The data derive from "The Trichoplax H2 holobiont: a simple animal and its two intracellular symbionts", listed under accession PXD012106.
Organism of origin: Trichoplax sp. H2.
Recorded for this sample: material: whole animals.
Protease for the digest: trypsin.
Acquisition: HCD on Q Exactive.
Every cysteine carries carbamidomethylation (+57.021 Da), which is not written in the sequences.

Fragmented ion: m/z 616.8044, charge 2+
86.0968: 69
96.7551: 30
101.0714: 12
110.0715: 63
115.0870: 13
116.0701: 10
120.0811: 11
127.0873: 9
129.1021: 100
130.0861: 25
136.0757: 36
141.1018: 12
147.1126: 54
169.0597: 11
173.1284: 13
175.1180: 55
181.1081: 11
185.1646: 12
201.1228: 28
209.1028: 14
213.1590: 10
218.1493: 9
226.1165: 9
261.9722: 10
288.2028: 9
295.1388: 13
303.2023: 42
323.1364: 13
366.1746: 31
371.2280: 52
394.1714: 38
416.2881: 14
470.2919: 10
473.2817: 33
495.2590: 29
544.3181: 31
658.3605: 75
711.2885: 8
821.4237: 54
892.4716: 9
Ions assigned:
| m/z | ion |
|---|---|
| 175.1180 | y(1) |
| 473.2817 | y(4) |
| 544.3181 | y(5) |
| 658.3605 | y(6) |
| 821.4237 | y(7) |
| 495.2590 | y(9)(2+) |
| 169.0597 | b(2)-H2O |
| 323.1364 | b(4)-H2O |
| 394.1714 | b(5)-H2O |
| 226.1165 | internal-GPA |
| 86.0968 | imm. L/I |
| 101.0714 | imm. Q |
| 136.0757 | imm. Y |
Proposed sequence: EGGPAYNAGIQR
Match confidence: 0.99
Chemical formula: C52H81N17O18
Bond coverage: 6 of 11
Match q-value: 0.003
Precursor neutral mass: 1231.594 Da
Order not shown by the fragments: E1-G3, P4-A5, G9-Q11